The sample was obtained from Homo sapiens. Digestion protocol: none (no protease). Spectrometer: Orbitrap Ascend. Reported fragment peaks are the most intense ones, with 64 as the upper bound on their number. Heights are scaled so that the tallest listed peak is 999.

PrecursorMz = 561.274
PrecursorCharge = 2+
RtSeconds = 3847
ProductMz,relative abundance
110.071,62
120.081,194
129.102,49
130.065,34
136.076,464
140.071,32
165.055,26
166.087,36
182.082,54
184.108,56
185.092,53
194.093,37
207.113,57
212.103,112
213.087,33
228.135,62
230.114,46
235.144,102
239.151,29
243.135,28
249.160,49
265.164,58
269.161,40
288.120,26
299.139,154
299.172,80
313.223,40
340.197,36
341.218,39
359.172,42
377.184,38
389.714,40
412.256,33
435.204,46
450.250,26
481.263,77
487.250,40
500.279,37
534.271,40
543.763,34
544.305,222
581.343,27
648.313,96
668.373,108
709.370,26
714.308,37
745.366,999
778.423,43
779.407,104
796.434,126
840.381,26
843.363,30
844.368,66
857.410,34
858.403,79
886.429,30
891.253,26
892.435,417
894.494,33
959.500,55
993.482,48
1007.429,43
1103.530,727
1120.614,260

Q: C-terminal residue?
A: M, methionine.

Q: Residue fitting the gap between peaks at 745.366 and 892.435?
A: The residue matching the gap of 147.069 is phenylalanine (F), residue mass 147.068.

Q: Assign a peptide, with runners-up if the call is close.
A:
* QTFPNVREM 99%

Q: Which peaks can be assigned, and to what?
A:
- 435.204: y3
- 534.271: y4
- 648.313: y5
- 745.366: y6
- 892.435: y7
- 993.482: y8
- 230.114: b2
- 377.184: b3
- 212.103: b2-H2O
- 213.087: b2-NH3
- 359.172: b3-H2O
- 120.081: Imm-F

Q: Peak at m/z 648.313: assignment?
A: m/z 648.313, ion y5, the last 5 residues (NVREM), charge 1+.